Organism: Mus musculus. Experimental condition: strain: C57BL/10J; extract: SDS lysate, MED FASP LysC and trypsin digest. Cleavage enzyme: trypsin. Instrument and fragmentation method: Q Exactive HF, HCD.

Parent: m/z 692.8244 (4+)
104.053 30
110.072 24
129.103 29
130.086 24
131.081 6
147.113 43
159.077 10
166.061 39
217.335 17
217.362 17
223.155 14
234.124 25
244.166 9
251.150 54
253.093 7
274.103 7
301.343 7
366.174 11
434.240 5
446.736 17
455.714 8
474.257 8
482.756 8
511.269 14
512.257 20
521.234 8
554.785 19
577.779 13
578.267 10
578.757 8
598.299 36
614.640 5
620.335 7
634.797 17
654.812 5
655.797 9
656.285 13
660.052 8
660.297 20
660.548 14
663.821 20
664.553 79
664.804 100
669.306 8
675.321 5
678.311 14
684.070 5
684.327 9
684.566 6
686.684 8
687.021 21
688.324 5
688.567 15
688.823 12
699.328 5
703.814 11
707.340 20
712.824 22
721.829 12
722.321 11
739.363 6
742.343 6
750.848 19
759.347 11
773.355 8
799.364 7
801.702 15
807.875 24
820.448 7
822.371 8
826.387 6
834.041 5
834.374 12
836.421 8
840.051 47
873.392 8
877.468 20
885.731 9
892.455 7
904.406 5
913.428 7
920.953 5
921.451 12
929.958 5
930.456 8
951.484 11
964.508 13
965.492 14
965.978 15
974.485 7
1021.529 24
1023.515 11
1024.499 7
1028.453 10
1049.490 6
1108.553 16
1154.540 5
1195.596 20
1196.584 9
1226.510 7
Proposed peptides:
1. IHDLREQMMNSSMSSGSGSLRTSEK (confidence 99%)
PTMs: none
Monoisotopic mass: 2767.2687 Da
Intensity explained: 65%
Backbone bonds with an ion: 17 of 24
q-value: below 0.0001
From protein: Disks large homolog 3 (Dlg3, P70175)
Protein positions: 495-519
Taxon: Mus musculus
Observed mass: 2767.268 Da
Residues whose order the peaks leave open: L4-Q7, S19-L20, R21-E24
Ions assigned: 664.80 y24^4 iso1; 664.55 y24^4; 251.15 b2; 840.05 y23^3; 147.11 y1; 598.30 y12^2; 104.05 imm M; 129.10 y1-18; 1021.53 y10; 110.07 imm H; 807.88 y16^2; 130.09 y1-17; 712.82 b12-18^2; 512.26 b8^2; 1195.60 y12; 707.34 y14^2; 877.47 y8; 663.82 y13^2; 750.85 y15^2; 554.79 y11^2; 446.74 b7^2; 634.80 b10^2; 1108.55 y11; 688.57 parent-17^4; 801.70 y22^3; 511.27 y10^2; 223.16 a2; 678.31 b11^2; 577.78 b9^2; 964.51 y9; 688.82 parent-17^4 iso1; 721.83 b12^2; 366.17 b3; 1023.52 b8; 885.73 y24^3; 669.31 b11-18^2; 873.39 y17^2; 482.76 y9^2; 820.45 y7; 620.34 y5; 253.09 int. HD; 799.36 y16-17^2; 892.46 b7; 742.34 y15-17^2; 1154.54 b9; 688.32 parent-18^4; 654.81 y13-18^2